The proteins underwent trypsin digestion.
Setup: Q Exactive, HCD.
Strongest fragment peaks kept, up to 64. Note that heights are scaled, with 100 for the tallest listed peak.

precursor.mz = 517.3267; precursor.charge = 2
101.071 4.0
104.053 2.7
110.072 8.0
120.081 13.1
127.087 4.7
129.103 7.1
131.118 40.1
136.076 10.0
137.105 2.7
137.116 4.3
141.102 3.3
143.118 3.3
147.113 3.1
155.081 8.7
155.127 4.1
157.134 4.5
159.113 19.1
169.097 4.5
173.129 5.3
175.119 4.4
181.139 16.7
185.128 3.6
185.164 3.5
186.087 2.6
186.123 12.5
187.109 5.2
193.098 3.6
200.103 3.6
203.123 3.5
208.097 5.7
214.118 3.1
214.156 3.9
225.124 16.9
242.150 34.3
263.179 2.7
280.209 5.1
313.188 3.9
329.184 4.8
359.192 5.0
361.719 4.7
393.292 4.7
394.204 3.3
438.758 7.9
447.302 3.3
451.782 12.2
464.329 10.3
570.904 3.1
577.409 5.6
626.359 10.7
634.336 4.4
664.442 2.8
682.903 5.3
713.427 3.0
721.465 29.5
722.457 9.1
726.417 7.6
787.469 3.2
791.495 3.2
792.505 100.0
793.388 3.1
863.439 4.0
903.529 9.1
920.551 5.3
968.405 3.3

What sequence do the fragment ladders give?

A precursor at m/z 517.3267 with charge 2+ means a neutral mass of 1032.639 Da.

Reading the y ions from the C-terminus, with water plus a proton (19.018) as the start:
y1 181.139: +162.121 = R(+6.02)
y2 280.209: +99.070 = V
y3 393.292: +113.083 = L/I
y4 464.329: +71.037 = A
y5 577.409: +113.080 = L/I
y6 664.442: +87.033 = S
y7 721.465: +57.023 = G
y8 792.505: +71.040 = A
Gap from the last y ion to MH+: 241.14 = a gap, perhaps L/I + Q

For the b series, read from the N-terminus and start from a proton (1.007):
b2 242.150: +241.143 = a gap, perhaps L/I + Q
b3 313.188: +71.038 = A

Together the steps give [241.143 Da]AGSLALVR[Label:13C(6)], with each open stretch written as its mass. Mass does not tell L from I, so L stands for either.

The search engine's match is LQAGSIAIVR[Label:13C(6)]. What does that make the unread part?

241.143: LQ, 241.143 by calculation
Its calculated mass is 1032.639 Da, and the precursor gives 1032.639.

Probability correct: 0.99
Fragment assignments:
181.14 → y1
280.21 → y2
393.29 → y3
464.33 → y4
577.41 → y5
664.44 → y6
721.47 → y7
792.51 → y8
242.15 → b2
313.19 → b3
263.18 → y2-17
447.30 → y4-17
903.53 → y9-17
451.78 → y9-18^2+
225.12 → b2-17
214.16 → a2
157.13 → internal IA-28
185.13 → internal IA
200.10 → internal QA
329.18 → internal AGSI
101.07 → imm(Q)